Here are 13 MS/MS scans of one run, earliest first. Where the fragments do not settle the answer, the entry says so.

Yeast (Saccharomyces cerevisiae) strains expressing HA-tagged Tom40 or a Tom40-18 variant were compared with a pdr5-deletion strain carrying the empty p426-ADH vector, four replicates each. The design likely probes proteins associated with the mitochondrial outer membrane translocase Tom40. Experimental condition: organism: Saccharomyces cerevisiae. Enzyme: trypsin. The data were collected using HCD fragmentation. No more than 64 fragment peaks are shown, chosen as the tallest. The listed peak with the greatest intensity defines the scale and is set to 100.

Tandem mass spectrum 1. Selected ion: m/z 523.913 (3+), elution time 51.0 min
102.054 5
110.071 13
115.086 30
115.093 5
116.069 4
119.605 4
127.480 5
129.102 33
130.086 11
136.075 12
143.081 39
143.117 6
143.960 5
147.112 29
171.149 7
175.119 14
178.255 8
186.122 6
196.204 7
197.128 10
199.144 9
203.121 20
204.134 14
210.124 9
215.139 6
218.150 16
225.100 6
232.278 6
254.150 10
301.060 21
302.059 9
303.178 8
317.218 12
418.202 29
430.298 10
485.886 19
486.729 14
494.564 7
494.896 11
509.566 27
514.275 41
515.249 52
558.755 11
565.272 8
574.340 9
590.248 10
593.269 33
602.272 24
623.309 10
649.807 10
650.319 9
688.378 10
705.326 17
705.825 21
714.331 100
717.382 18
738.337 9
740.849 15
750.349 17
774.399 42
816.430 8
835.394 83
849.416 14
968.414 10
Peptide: AAELS(-h2o)GSHPDYNQAK
Probability correct: 70%
Not ruled out: AAE(-h2o)LSGSHPDYNQAK (10%); AAELSGS(-h2o)HPDYNQAK (5%)
Same sequence; the site is what is uncertain.
Fragment ions, taking the likeliest candidate:
102.054 → immonium E
110.071 → immonium H
115.086 → a2
129.102 → y1-H2O
130.086 → y1-NH3
136.075 → immonium Y
143.081 → b2
147.112 → y1
218.150 → y2
418.202 → y7++
486.729 → y8++
558.755 → y10++
593.269 → y11++
623.309 → y5
649.807 → y12++
705.326 → y13-H2O++
705.825 → y13-NH3++
714.331 → y13++
738.337 → y6
740.849 → y14-H2O++
835.394 → y7

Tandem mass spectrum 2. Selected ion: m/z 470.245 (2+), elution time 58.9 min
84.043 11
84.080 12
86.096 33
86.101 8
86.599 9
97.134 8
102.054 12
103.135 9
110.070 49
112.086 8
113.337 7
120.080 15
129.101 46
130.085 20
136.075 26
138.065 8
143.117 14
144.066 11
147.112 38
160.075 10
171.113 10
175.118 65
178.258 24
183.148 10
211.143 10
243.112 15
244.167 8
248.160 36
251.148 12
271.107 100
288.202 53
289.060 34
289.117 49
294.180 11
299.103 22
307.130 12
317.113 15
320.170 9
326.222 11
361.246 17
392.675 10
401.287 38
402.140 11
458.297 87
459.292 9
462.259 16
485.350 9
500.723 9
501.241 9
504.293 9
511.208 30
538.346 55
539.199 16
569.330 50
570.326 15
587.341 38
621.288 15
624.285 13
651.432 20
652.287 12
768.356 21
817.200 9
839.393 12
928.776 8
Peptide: HC[+47.9847]IHLLR
Probability correct: 40%
Fragment ions:
86.096 → immonium L/I
110.070 → immonium H
112.086 → immonium R-NH3
175.118 → y1
288.202 → y2
289.060 → b2
326.222 → y5++
401.287 → y3
402.140 → b3
511.208 → a4
538.346 → y4
539.199 → b4
651.432 → y5
652.287 → b5

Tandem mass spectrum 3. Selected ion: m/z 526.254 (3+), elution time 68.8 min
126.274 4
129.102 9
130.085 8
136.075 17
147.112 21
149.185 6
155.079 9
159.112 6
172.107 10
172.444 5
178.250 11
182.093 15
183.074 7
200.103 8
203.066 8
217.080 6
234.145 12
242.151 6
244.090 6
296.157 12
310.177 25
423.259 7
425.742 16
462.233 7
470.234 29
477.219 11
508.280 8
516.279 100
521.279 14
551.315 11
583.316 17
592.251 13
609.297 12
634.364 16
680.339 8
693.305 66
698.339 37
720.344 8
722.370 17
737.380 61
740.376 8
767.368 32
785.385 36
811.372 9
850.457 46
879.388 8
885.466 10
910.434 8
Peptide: (ac)-RDGVLDSVTDQDSK
Probability correct: 70%
Fragment ions:
129.102 → y1-H2O
130.085 → y1-NH3
147.112 → y1
234.145 → y2
470.234 → b4
477.219 → y4
583.316 → b5
592.251 → y5
680.339 → b6-H2O
693.305 → y6
698.339 → b6
767.368 → b7-H2O
785.385 → b7
879.388 → y8

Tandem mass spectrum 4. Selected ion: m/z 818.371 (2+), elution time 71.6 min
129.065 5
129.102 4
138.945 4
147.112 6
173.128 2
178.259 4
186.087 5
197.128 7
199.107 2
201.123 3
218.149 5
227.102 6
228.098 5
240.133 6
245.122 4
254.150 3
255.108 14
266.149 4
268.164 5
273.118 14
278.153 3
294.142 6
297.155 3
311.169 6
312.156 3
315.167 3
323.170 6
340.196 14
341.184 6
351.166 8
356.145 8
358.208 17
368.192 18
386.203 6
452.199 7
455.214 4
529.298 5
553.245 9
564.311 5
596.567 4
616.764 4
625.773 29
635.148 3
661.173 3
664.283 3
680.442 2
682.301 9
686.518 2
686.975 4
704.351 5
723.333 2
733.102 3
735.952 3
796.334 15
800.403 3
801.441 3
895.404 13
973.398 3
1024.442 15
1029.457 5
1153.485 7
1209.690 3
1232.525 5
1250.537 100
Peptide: GAGSLPEEVNETC[+71.0371]MK
Probability correct: 90%
Fragment ions:
129.065 → b2
129.102 → y1-H2O
147.112 → y1
173.128 → internal-SL-CO
186.087 → b3
199.107 → internal-PE-CO
201.123 → internal-SL
227.102 → internal-PE
245.122 → a4
255.108 → b4-H2O
273.118 → b4
278.153 → y2
356.145 → internal-PEE
358.208 → a5
368.192 → b5-H2O
386.203 → b5
452.199 → y3
455.214 → internal-PEEV
553.245 → y4
616.764 → y10-H2O++
625.773 → y10++
664.283 → y5-H2O
723.333 → b8-H2O
796.334 → y6
895.404 → y7
1024.442 → y8
1153.485 → y9
1232.525 → y10-H2O
1250.537 → y10

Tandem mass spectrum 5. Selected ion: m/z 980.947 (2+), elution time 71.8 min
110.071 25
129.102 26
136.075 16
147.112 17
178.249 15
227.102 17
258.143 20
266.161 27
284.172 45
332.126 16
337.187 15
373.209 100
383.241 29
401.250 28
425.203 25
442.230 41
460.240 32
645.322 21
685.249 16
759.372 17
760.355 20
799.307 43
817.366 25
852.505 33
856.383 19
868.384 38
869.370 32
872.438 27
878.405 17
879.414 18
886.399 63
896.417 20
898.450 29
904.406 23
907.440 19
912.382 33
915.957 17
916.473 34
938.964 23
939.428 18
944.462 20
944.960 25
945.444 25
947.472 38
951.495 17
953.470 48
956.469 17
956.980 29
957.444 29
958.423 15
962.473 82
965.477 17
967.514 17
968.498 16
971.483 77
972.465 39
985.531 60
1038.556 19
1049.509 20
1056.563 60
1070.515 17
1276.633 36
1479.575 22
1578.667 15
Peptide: AD[-18.0106]YESHNLYTC[+71.0371]EVVHK
Probability correct: 25%
Not ruled out: ADYE[-18.0106]SHNLYTC[+71.0371]EVVHK (5%); ADYES[-18.0106]HNLYTC[+71.0371]EVVHK (5%)
Same sequence; the site is what is uncertain.
Fragment ions, taking the likeliest candidate:
110.071 → immonium H
129.102 → y1-H2O
136.075 → immonium Y
147.112 → y1
266.161 → y2-H2O
284.172 → y2
332.126 → b3
383.241 → y3
685.249 → b6
799.307 → b7
912.382 → b8
945.444 → y15++
1049.509 → y8
1276.633 → y10
1479.575 → b12
1578.667 → b13

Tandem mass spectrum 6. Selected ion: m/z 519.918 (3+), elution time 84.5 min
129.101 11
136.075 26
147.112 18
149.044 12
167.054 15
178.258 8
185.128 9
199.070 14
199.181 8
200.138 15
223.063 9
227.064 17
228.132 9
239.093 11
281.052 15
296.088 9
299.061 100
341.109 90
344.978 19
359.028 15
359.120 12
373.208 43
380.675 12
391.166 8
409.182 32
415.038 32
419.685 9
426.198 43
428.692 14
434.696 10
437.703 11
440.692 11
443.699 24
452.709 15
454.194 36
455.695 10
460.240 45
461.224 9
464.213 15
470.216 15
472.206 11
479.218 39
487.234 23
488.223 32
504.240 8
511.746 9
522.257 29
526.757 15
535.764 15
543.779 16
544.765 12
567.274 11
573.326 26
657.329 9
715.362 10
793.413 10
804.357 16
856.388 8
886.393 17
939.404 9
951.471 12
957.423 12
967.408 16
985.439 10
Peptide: not identified

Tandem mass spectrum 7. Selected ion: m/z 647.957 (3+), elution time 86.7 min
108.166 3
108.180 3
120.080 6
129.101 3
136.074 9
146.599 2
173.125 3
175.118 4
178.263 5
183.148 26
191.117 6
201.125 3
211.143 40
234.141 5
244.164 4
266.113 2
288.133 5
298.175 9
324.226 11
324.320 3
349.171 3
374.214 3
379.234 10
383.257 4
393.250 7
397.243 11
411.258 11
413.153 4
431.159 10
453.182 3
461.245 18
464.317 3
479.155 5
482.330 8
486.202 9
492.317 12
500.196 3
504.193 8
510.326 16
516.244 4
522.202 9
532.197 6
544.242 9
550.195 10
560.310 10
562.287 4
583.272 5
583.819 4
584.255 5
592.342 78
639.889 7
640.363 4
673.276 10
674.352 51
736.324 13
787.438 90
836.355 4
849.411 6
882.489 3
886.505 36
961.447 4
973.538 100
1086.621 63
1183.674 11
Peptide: [+42.0106]-VC[+71.0371]DIEYEQLC[+71.0371]NVDSK
Probability correct: 40%
Fragment ions:
129.101 → y1-H2O
136.074 → immonium Y
234.141 → y2
288.133 → a2
349.171 → y3
413.153 → b3-H2O
431.159 → b3
516.244 → a4
544.242 → b4
562.287 → y5
673.276 → b5
736.324 → y6
836.355 → b6
849.411 → y7

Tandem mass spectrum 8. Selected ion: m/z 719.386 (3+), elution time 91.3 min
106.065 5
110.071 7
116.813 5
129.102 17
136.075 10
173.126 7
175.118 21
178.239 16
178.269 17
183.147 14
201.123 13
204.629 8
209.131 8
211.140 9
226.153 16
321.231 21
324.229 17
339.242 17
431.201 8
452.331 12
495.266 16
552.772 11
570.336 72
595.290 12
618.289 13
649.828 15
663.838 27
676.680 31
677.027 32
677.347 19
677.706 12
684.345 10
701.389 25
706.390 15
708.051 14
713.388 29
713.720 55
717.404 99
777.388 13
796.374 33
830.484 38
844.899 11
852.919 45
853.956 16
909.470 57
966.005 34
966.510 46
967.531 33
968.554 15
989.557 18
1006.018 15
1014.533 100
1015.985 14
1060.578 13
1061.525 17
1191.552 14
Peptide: KPILISAAEEDHIFPANLR with a sodium ion in place of a proton (+21.982 Da); the site is not settled
Probability correct: 90%
Fragment ions:
110.071 → immonium H
175.118 → y1
201.123 → internal-IS
209.131 → b2-NH3
226.153 → b2
321.231 → b3-H2O
324.229 → internal-PIL
339.242 → b3
452.331 → b4
552.772 → y9++
570.336 → y5
663.838 → b12++
713.388 → p-H2O+++
713.720 → p-NH3+++
717.404 → y6
796.374 → y14++
830.484 → y7
852.919 → y15++
909.470 → y16++
966.005 → y17++
966.510 → y17++ M+1
967.531 → y8
1006.018 → y18-NH3++
1014.533 → y18++

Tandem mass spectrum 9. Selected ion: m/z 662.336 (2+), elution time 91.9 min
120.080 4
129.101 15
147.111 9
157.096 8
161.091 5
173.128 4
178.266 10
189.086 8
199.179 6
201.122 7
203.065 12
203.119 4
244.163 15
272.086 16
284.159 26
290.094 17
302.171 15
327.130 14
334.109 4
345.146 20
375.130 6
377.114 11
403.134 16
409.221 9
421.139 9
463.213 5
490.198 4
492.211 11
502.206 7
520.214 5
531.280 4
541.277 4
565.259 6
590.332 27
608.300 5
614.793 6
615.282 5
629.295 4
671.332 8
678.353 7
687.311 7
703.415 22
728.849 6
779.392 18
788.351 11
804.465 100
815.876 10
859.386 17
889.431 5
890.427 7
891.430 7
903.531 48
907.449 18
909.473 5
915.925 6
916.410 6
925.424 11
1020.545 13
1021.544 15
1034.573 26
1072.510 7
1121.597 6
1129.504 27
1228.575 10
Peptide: SN[+0.9840]SMVTLGC[+71.0371]LVK
Probability correct: 90%
Fragment ions:
129.101 → y1-H2O
147.111 → y1
173.128 → internal-VT-CO
201.122 → internal-VT
203.065 → b2
272.086 → b3-H2O
290.094 → b3
403.134 → b4-H2O
421.139 → b4
492.211 → a5
502.206 → b5-H2O
520.214 → b5
590.332 → y5
703.415 → y6
804.465 → y7
903.531 → y8
1034.573 → y9
1121.597 → y10

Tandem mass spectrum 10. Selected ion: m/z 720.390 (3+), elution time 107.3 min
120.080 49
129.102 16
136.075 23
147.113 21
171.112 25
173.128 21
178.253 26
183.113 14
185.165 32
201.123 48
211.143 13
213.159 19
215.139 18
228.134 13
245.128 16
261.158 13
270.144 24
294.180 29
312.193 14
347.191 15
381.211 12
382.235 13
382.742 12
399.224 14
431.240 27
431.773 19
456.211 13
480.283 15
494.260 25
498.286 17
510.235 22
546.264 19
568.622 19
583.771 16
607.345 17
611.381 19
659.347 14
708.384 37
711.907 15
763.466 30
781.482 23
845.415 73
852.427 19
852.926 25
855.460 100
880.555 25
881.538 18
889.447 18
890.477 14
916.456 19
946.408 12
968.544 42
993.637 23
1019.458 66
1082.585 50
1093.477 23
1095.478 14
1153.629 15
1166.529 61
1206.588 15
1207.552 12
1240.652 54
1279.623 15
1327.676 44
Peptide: [+42.0106]-KVLPTLSVLFC[+71.0371]GEIDHFK
Probability correct: 30%
Fragment ions:
120.080 → immonium F
129.102 → y1-H2O
147.113 → y1
171.112 → b1
294.180 → y2
312.193 → internal-LPT
382.235 → b7-H2O++
399.224 → internal-PTLS
431.240 → y3
431.773 → b8-H2O++
510.235 → y8++
546.264 → y4
583.771 → y9++
659.347 → y5
763.466 → b7-H2O
781.482 → b7
845.415 → y7
880.555 → b8
993.637 → b9
1019.458 → y8
1166.529 → y9
1279.623 → y10

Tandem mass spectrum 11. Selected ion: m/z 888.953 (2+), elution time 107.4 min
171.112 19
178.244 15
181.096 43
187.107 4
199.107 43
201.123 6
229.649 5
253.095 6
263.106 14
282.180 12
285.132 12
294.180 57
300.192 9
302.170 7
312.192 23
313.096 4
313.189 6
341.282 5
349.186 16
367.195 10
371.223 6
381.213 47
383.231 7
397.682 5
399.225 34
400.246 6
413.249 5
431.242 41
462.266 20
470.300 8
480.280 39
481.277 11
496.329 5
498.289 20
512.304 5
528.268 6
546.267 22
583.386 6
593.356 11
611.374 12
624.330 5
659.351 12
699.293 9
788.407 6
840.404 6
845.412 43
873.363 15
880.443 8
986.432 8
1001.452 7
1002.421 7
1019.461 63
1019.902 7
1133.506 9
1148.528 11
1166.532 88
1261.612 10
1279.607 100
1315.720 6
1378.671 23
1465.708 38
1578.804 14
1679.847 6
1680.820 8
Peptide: PTLSVLFC[+71.0371]GEIDHFK
Probability correct: 90%
Fragment ions:
171.112 → a2
181.096 → b2-H2O
187.107 → internal-SV
199.107 → b2
201.123 → internal-LS
253.095 → internal-DH
282.180 → internal-LSV-H2O
285.132 → internal-HF
294.180 → y2
300.192 → internal-LSV
302.170 → internal-TLS
312.192 → b3
381.213 → b4-H2O
399.225 → b4
431.242 → y3
470.300 → a5
480.280 → b5-H2O
498.289 → b5
546.267 → y4
593.356 → b6-H2O
611.374 → b6
659.351 → y5
788.407 → y6
845.412 → y7
880.443 → p-NH3++
1001.452 → y8-H2O
1002.421 → y8-NH3
1019.461 → y8
1148.528 → y9-H2O
1166.532 → y9
1261.612 → y10-H2O
1279.607 → y10
1378.671 → y11
1465.708 → y12
1578.804 → y13
1679.847 → y14

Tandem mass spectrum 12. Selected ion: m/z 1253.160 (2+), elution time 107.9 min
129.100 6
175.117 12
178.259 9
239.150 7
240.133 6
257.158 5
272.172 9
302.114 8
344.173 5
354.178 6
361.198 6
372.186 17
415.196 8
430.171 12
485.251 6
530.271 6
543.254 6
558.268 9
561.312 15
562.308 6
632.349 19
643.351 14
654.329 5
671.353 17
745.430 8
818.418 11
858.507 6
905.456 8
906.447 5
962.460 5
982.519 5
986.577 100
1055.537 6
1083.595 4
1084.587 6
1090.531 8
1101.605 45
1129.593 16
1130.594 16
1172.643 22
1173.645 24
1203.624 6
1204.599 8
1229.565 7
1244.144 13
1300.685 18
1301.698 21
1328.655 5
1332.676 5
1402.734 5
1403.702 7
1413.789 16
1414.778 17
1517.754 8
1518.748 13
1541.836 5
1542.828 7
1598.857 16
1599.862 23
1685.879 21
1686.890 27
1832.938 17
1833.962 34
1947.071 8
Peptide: KQDWIFSGQLQAN(deam)GALIASLWR as its M+2 isotope
Probability correct: 90%
Fragment ions:
175.117 → y1
239.150 → b2-H2O
240.133 → b2-NH3
257.158 → b2
302.114 → internal-DW
344.173 → y2-NH3
354.178 → b3-H2O
361.198 → y2
372.186 → b3
415.196 → internal-DWI
430.171 → internal-QDW
530.271 → a4
543.254 → internal-QDWI
558.268 → b4
561.312 → y4
632.349 → y5
643.351 → a5
654.329 → b5-NH3
671.353 → b5
745.430 → y6
818.418 → b6
858.507 → y7
905.456 → b7
962.460 → b8
986.577 → y9
1083.595 → y10-H2O
1084.587 → y10-NH3
1090.531 → b9
1101.605 → y10
1172.643 → y11
1173.645 → y11 M+1
1203.624 → b10
1300.685 → y12
1301.698 → y12 M+1
1402.734 → b12
1413.789 → y13
1517.754 → b13
1518.748 → b13 M+1
1541.836 → y14
1542.828 → y14 M+1
1598.857 → y15
1599.862 → y15 M+1
1685.879 → y16
1686.890 → y16 M+1
1832.938 → y17

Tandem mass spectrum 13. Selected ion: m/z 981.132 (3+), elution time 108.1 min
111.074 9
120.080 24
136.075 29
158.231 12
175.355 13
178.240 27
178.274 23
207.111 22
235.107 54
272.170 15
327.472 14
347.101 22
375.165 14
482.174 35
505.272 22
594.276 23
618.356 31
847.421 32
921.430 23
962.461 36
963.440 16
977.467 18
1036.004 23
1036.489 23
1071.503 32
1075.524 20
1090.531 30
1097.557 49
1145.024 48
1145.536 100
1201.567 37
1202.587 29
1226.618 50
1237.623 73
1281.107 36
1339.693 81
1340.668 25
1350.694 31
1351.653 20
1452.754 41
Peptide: YAFSALFANDNLFAQGNIDNDLSVSGR + a sodium ion in place of a proton (+21.982 Da) (site open)
Probability correct: 40%
Fragment ions:
120.080 → immonium F
136.075 → immonium Y
207.111 → a2
235.107 → b2
505.272 → y5
618.356 → y6
847.421 → y8
962.461 → y9
1071.503 → y20++
1075.524 → y10
1145.024 → y21++
1201.567 → y22++